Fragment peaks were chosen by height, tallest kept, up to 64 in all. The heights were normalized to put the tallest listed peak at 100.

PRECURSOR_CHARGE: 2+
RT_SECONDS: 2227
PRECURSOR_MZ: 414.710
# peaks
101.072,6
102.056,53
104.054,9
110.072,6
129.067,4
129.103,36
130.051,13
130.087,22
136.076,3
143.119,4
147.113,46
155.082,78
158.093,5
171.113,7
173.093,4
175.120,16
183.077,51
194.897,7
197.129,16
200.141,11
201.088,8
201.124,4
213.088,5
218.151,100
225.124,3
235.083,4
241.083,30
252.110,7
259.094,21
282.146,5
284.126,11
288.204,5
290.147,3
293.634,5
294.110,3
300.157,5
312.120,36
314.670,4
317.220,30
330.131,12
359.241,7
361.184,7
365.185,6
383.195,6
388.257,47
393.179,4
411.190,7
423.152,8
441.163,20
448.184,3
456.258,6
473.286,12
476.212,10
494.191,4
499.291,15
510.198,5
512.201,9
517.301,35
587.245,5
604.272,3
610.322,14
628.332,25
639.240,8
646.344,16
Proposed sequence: (-17.03)-QAEEAVAK 99%
Modifications: cyclisation to pyroglutamate on the N-terminus
Molecular formula: C35H57N9O14
Calculated monoisotopic mass: 827.4025 Da
Intensity explained: 78%
Bonds covered: 6 of 7
Protein's organism: Homo sapiens
Order not fixed by the main ion series: Q1-A2
Assignments:
101.072	Q immonium
102.056	E immonium
129.103	y1-H2O
130.087	y1-NH3
143.119	int AV-CO
147.113	y1
155.082	a2
171.113	int AV
173.093	int AE-CO
183.077	b2
200.141	y2-H2O
201.088	int AE
201.124	y2-NH3
218.151	y2
241.083	int EE-H2O
259.094	int EE
282.146	int EAV-H2O
284.126	a3
294.110	b3-H2O
300.157	int EAV
312.120	b3
314.670	y6-H2O 2+
317.220	y3
330.131	int AEE
388.257	y4
423.152	b4-H2O
441.163	b4
494.191	b5-H2O
499.291	y5-H2O
512.201	b5
517.301	y5
628.332	y6-H2O
646.344	y6

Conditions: The sample material stems from Homo sapiens. Conditions of this sample: material: saliva; clinical group: healthy; fraction: 4. The protease used was trypsin. The fragmentation method was HCD.